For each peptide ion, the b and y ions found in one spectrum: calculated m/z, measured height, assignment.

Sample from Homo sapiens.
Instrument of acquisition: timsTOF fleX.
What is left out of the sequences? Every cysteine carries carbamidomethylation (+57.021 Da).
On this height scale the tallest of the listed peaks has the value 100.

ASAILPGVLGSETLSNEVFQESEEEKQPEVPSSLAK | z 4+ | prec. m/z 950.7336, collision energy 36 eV
(343.198,100) [b4+]
(456.282,27) [b5+]
(464.261,80) [y9++]
(553.334,37) [b6+]
(602.351,42) [y6+]
(709.424,28) [b8+]
(785.902,38) [y14++]
(822.508,31) [b9+]
(830.462,9) [y8+]
(879.530,48) [b10+]
(893.939,67) [y16++]
(927.515,48) [y9+]
(957.968,34) [y17++]
(966.562,45) [b11+]
(1031.502,32) [y18++]
(1055.573,27) [y10+]
(1081.037,50) [y19++]
(1095.604,19) [b12+]
(1196.652,62) [b13+]
(1202.579,67) [y21++]
(1246.095,88) [y22++]
(1309.736,26) [b14+]
(1437.206,28) [b27++]
(1510.811,28) [b16+]

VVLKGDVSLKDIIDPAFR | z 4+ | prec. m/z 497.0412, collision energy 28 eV
(322.187,34) [y2+]
(393.224,33) [y3+]
(490.277,100) [y4+]
(577.843,39) [b11++]
(605.304,14) [y5+]
(612.372,27) [b6+]
(634.385,64) [b12++]
(711.440,31) [b7+]
(748.440,84) [b14++]
(798.472,17) [b8+]
(911.556,30) [b9+]
(943.541,42) [y17++]
(946.499,21) [y8+]

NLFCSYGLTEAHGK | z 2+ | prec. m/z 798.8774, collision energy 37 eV
(228.134,100) [b2+]
(341.193,53) [y3+]
(535.233,49) [b4+]
(642.321,85) [y6+]
(785.329,12) [b6+]
(812.426,64) [y8+]
(842.350,66) [b7+]
(975.489,71) [y9+]
(1056.482,47) [b9+]
(1062.521,67) [y10+]
(1222.552,43) [y11+]

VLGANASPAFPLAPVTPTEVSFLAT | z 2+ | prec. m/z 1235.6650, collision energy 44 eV
(928.489,91) [b10+]
(964.499,67) [y9+]
(1209.663,81) [b13+]
(1261.667,100) [y12+]
(1332.705,86) [y13+]

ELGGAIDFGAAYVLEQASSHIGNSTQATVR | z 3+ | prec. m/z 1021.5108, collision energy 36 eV
(428.214,66) [b5+]
(541.298,58) [b6+]
(656.325,71) [b7+]
(762.410,69) [y7+]
(803.393,66) [b8+]
(843.414,73) [y16++]
(1002.489,58) [b11+]
(1066.540,12) [y20++]
(1094.039,57) [b22++]
(1130.569,67) [y22++]
(1261.617,28) [y24++]
(1318.159,100) [y25++]
(1410.699,59) [y28++]

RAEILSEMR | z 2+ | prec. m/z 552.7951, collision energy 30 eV
(306.159,32) [y2+]
(435.202,55) [y3+]
(583.356,42) [b5+]
(670.388,24) [b6+]
(748.402,24) [y6+]
(799.431,100) [b7+]
(877.445,56) [y7+]
(930.471,14) [b8+]
(948.482,11) [y8+]

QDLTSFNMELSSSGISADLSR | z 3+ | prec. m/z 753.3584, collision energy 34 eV
(262.151,15) [y2+]
(357.177,66) [b3+]
(375.235,33) [y3+]
(458.225,34) [b4+]
(490.262,34) [y4+]
(545.257,31) [b5+]
(561.299,35) [y5+]
(596.812,100) [y12++]
(648.331,54) [y6+]
(661.333,12) [y13++]
(692.325,16) [b6+]
(761.415,29) [y7+]
(806.368,50) [b7+]
(818.437,50) [y8+]
(900.925,36) [y17++]
(905.469,35) [y9+]
(937.408,32) [b8+]
(951.449,49) [y18++]
(992.501,35) [y10+]
(1066.451,30) [b9+]
(1079.533,14) [y11+]
(1179.535,13) [b10+]
(1192.617,29) [y12+]
(1321.659,25) [y13+]

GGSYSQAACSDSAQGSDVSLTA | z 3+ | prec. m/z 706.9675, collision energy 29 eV
(191.103,92) [y2+]
(202.082,65) [b3+]
(490.287,90) [y5+]
(580.236,53) [b6+]
(605.314,31) [y6+]
(651.273,31) [b7+]
(692.346,43) [y7+]
(722.310,91) [b8+]
(749.368,58) [y8+]
(877.426,76) [y9+]
(882.341,72) [b9+]
(948.463,19) [y10+]
(969.373,24) [b10+]
(1035.495,17) [y11+]
(1084.400,100) [b11+]
(1150.522,8) [y12+]
(1171.432,55) [b12+]
(1242.469,52) [b13+]

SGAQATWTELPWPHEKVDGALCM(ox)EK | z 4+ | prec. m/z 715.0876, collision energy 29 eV
(344.156,51) [b4+]
(415.194,31) [b5+]
(470.199,13) [y8++]
(516.241,6) [b6+]
(519.733,18) [y9++]
(583.221,25) [y4+]
(648.302,19) [y11++]
(696.305,22) [y5+]
(702.321,15) [b7+]
(716.832,19) [y12++]
(765.358,30) [y13++]
(767.343,15) [y6+]
(803.368,14) [b8+]
(824.364,18) [y7+]
(858.398,6) [y14++]
(906.924,100) [y15++]
(932.411,23) [b9+]
(939.391,17) [y8+]
(963.466,29) [y16++]
(1027.987,15) [y17++]
(1038.459,2) [y9+]
(1045.495,12) [b10+]
(1078.511,15) [y18++]
(1171.551,13) [y19++]
(1222.075,16) [y20++]

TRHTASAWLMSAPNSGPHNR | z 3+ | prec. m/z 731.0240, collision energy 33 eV
(363.188,91) [b7++]
(439.715,76) [y8++]
(456.228,9) [b8++]
(523.274,69) [y4+]
(578.290,85) [b10++]
(621.806,92) [b11++]
(657.325,100) [b12++]
(667.327,42) [y6+]
(806.388,45) [b15++]
(878.423,93) [y8+]
(911.448,35) [b8+]
(949.460,39) [y9+]
(1024.532,43) [b9+]
(1036.492,41) [y10+]
(1167.532,50) [y11+]
(1313.642,22) [b12+]

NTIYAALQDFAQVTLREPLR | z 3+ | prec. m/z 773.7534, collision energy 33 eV
(329.182,100) [b3+]
(442.769,60) [y7++]
(492.245,80) [b4+]
(514.298,47) [y4+]
(556.333,56) [y9++]
(563.282,35) [b5+]
(591.851,61) [y10++]
(634.320,31) [b6+]
(665.385,67) [y11++]
(722.899,76) [y12++]
(747.404,42) [b7+]
(786.928,46) [y13++]
(843.470,49) [y14++]
(875.462,42) [b8+]
(878.989,53) [y15++]
(914.507,86) [y16++]
(996.039,67) [y17++]
(1052.581,49) [y18++]
(1336.653,50) [b12+]

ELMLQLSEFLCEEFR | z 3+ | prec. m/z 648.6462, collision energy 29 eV
(322.187,25) [y2+]
(370.655,41) [y5++]
(374.174,13) [b3+]
(427.197,46) [y6++]
(451.230,24) [y3+]
(487.258,38) [b4+]
(500.731,42) [y7++]
(565.253,44) [y8++]
(580.273,37) [y4+]
(615.317,49) [b5+]
(665.311,36) [y10++]
(728.401,26) [b6+]
(729.340,35) [y11++]
(740.303,100) [y5+]
(785.882,36) [y12++]
(815.433,25) [b7+]
(851.402,13) [y13++]
(853.387,50) [y6+]
(944.476,34) [b8+]
(1000.456,5) [y7+]
(1091.544,32) [b9+]
(1129.498,42) [y8+]
(1216.530,25) [y9+]
(1329.614,17) [y10+]

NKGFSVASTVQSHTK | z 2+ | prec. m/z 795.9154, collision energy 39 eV
(447.235,19) [b4+]
(472.251,46) [y4+]
(600.310,54) [y5+]
(633.336,45) [b6+]
(699.378,82) [y6+]
(704.373,37) [b7+]
(800.426,51) [y7+]
(887.458,46) [y8+]
(958.495,100) [y9+]
(991.521,60) [b10+]
(1057.564,40) [y10+]
(1144.596,17) [y11+]
(1348.686,34) [y13+]